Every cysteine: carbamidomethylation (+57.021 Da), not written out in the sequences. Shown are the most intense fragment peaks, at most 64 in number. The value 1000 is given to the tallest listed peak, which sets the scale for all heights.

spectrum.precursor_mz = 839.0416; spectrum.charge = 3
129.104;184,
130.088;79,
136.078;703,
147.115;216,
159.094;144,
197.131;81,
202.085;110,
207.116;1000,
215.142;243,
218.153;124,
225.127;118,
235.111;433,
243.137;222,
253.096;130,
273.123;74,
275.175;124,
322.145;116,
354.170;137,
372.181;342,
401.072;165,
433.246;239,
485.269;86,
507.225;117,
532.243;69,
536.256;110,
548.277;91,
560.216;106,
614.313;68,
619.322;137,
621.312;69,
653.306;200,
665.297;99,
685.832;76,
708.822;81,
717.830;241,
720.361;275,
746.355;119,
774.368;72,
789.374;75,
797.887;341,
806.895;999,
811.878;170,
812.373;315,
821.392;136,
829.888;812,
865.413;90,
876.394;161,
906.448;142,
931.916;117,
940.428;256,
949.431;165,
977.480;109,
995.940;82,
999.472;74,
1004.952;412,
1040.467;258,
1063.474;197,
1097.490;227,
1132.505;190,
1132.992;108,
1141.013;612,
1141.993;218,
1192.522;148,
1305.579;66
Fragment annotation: 147.12 [y1 +K]; 218.15 [y2 +A]; 433.25 [y4 +TN]; 548.28 [y5 +D]; 619.32 [y6 +A]; 720.36 [y7 +T]; 906.45 [y8 +W]; 977.48 [y9 +A]; 746.36 [y13^2+]; 811.88 [y14^2+ +M]; 876.39 [y15^2+ +E]; 940.43 [y16^2+ +Q]; 1004.95 [y17^2+ +E]; 1040.47 [y18^2+ +A]; 1097.49 [y19^2+ +N]; 1141.01 [y20^2+ +S]; 235.11 [b2 +AY]; 322.15 [b3 +S]; 507.23 [b5 +NA]; 129.10 [y1-H2O]; 130.09 [y1-NH3]; 931.92 [y16-NH3^2+]; 995.94 [y17-H2O^2+]; 1132.51 [y20-NH3^2+]; 207.12 [a2]; 202.09 [internal SN]; 273.12 [internal SNA]; 136.08 [imm(Y)]; 159.09 [imm(W)]
Likeliest peptide: AYSNAEQEMNREDAWTADTNAK 0.99
Mods: none; Molecular formula: C103H155N31O41S; Theoretical neutral mass: 2514.0717 Da; Precursor error: +12.4 ppm; Intensity explained: 51%; Cleavages seen: 16 of 21; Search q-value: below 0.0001; Measured neutral mass: 2514.103 Da; Order taken from the database: A1-Y2, N10-D13, T19-N20
Probably co-isolated: EIELENHFENM(ox)GAK, charge 2, m/z 838.89; its peaks: 243.14 [b2]; 275.18 [y3]; 372.18 [b3]; 485.27 [b4]; 536.26 [y5]; 614.31 [b5]; 665.30 [y6]; 812.37 [y7]; 865.41 [b7]; 949.43 [y8]; 1063.47 [y9]; 1192.52 [y10]

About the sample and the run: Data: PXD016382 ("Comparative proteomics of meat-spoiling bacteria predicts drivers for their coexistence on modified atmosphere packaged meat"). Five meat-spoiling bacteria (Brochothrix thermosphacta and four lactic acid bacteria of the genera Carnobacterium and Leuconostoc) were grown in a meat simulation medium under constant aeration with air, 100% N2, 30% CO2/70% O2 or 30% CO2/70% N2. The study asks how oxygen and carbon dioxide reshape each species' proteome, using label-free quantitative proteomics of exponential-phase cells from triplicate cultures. Experimental condition: material: bacterial cells; medium: meat simulation medium; time: exponential growth phase. The proteins underwent trypsin digestion. Acquisition: HCD on Q Exactive HF-X.